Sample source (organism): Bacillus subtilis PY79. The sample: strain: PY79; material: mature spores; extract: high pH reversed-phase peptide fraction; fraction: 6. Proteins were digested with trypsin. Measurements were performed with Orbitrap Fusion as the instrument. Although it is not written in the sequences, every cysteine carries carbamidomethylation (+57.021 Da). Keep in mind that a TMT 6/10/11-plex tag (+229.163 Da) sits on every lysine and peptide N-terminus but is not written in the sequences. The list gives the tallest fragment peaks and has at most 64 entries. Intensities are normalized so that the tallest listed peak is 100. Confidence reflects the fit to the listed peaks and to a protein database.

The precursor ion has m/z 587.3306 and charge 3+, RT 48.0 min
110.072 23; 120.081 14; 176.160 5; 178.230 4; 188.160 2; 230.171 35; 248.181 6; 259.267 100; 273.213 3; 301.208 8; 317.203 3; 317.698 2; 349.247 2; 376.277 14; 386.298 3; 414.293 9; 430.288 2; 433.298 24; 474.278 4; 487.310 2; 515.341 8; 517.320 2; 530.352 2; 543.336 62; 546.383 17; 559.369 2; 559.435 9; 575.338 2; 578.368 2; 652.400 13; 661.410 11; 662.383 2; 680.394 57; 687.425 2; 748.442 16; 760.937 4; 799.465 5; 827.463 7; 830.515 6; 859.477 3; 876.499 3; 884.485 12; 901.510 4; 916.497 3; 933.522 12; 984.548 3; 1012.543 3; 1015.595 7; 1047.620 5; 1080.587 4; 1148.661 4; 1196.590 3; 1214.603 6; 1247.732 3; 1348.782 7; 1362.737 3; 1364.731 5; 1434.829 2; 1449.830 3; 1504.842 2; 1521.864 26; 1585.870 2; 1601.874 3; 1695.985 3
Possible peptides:
  AIEHFGQSDLGK	firm
Calculated monoisotopic mass: 1758.9670 Da
Bond coverage: 11 of 11
Source protein: Spore photoproduct lyase (splB, P37956)
Protein positions: 158-169
Neutral mass: 1758.970 Da
Stretches of unproven order: none
Explained peaks: imm H 110.072; imm F 120.081; whole tag 230.171; a1 273.213; b1 301.208; y1 376.277; a2 386.298; b2 414.293; y2 433.298; a3 515.341; b3 543.336; y3 546.383; a4 652.400; y4 661.410; b4-18 662.383; b4 680.394; y5 748.442; a5 799.465; b5 827.463; y6-17 859.477; y6 876.499; b6 884.485; y7-17 916.497; y7 933.522; a7 984.548; b7 1012.543; y8 1080.587; b9-18 1196.590; b9 1214.603